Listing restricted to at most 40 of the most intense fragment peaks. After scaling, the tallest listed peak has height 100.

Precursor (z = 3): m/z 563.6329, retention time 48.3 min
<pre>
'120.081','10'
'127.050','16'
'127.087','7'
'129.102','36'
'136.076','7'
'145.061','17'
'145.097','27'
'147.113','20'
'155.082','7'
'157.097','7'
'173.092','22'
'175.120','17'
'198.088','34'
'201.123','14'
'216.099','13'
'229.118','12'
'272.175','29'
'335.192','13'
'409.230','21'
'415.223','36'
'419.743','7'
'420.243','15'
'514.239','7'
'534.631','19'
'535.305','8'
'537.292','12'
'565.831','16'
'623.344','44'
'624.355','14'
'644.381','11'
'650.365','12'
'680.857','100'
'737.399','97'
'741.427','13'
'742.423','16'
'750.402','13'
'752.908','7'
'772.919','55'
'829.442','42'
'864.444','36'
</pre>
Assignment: (+43.01)-TALDDRPQVLQPHR
ID confidence: very strong
Lower-ranked matches: -
Modified residues: carbamylation on the N-terminus | Chemical formula: C71H117N25O23 | Theoretical neutral mass: 1687.8754 Da | Precursor error: +0.9 ppm
Peak annotations:
175.120,y1
409.230,y3
537.292,y4
565.831,y9²⁺
623.344,y10²⁺
680.857,y11²⁺
737.399,y12²⁺
772.919,y13²⁺
145.061,b1
216.099,b2
198.088,b2-H2O
201.123,LD-CO internal
229.118,LD internal

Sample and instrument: Sampled organism(s): Homo sapiens. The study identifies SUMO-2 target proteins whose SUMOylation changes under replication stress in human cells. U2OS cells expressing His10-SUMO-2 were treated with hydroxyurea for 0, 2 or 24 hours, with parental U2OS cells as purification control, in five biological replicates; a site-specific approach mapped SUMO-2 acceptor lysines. Conditions of this sample: strain: U2OS; treatment: hydroxyurea; time: 2 h; extract: His10-SUMO-2 conjugate purification (denaturing). Digest: trypsin. Acquired with HCD fragmentation.